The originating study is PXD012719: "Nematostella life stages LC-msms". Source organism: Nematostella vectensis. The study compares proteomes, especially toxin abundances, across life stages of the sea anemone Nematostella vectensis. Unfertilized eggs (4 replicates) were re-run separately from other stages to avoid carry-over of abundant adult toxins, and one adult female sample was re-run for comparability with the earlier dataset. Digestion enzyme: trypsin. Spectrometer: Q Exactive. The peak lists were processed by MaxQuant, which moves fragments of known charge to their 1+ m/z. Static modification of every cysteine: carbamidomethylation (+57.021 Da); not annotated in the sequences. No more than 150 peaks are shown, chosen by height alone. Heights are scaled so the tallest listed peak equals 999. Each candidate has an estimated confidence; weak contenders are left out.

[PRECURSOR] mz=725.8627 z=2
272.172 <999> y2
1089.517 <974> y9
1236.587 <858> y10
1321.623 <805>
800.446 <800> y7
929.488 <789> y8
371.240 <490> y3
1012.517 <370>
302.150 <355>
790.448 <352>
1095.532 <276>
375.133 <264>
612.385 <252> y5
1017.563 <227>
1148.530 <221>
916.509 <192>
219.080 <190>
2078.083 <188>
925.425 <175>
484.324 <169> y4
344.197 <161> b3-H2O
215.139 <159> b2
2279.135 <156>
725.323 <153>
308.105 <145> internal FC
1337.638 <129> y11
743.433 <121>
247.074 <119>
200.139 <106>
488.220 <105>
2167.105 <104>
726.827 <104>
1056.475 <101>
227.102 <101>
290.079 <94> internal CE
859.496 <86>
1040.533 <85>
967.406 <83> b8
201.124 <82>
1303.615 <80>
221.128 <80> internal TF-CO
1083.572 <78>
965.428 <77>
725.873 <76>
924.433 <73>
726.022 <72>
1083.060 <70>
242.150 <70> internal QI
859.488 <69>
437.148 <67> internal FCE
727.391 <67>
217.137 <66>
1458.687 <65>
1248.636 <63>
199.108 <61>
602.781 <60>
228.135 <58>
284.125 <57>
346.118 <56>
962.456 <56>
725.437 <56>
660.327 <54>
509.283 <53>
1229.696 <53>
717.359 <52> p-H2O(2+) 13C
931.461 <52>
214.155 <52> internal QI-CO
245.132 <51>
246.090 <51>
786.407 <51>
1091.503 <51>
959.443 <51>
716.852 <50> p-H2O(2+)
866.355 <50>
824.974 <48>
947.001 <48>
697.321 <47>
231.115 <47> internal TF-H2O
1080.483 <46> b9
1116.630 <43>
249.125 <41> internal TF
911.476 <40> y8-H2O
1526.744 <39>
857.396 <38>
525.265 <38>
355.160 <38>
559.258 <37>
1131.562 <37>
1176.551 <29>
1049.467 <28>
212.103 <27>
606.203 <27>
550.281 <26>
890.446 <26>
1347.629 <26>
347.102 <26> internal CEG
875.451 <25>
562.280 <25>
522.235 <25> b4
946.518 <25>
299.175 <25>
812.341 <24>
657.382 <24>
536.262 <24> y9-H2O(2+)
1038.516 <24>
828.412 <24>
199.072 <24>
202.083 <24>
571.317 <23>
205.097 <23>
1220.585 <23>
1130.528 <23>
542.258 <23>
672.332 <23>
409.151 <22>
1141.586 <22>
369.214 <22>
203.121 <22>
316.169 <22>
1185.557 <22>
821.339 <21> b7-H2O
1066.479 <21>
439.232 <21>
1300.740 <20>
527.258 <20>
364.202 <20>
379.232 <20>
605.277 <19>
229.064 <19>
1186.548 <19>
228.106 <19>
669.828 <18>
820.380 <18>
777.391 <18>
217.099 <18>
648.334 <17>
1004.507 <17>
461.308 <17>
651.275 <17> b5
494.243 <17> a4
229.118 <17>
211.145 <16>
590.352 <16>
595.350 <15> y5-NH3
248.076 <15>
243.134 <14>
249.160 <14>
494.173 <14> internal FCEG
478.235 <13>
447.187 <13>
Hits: {"ITFCEGMQIVPR": "high, 99%"}
Theoretical neutral mass: 1449.7108 Da; Error: +0.0 ppm; Explained intensity: 45%; Backbone bonds with an ion: 9 of 11; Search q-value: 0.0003; From protein: Anoctamin (NEMVEDRAFT_v1g244207, A7SBX8); Taxon: Nematostella vectensis; Observed mass: 1449.711 Da